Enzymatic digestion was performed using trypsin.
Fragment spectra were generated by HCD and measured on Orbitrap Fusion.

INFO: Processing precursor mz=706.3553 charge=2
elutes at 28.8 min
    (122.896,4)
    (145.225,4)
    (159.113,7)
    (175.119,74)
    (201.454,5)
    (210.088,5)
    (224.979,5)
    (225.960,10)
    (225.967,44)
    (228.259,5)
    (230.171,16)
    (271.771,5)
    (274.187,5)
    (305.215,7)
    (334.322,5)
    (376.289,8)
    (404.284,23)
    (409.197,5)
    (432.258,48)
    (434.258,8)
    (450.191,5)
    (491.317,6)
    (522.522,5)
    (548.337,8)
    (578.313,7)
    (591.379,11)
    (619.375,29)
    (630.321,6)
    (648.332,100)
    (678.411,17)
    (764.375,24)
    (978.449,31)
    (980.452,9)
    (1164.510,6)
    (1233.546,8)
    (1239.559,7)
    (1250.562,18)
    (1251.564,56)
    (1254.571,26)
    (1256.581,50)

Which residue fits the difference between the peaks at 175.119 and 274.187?
Gap of 99.068 observed, consistent with residue mass 99.068 for valine (V).

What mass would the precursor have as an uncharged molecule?
1410.696 Da = 2 × (m/z − 1.00728).

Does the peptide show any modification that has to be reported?
Yes. Modification(s): a TMTpro tag on the N-terminus.

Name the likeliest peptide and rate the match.
  [+304.2071]-EGSADSEASVR | 0.99

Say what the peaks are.
175.119 -> y1+; 274.187 -> y2+; 305.215 -> tag ion; 432.258 -> y4+; 434.258 -> b1+; 578.313 -> b3+; 630.321 -> y6-H2O+; 648.332 -> y6+; 764.375 -> b5+; 978.449 -> y10+; 980.452 -> b7+

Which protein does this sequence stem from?
Cingulin (Cgn, A0ABK0LBY8), residues 318 to 328; the same sequence is also encoded elsewhere (other genes: 1).

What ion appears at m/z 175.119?
The ion y1+ accounts for m/z 175.119: the last residue (R), charge 1+.

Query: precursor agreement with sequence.
Calculation gives m/z 706.3528, hence an error of +3.5 ppm.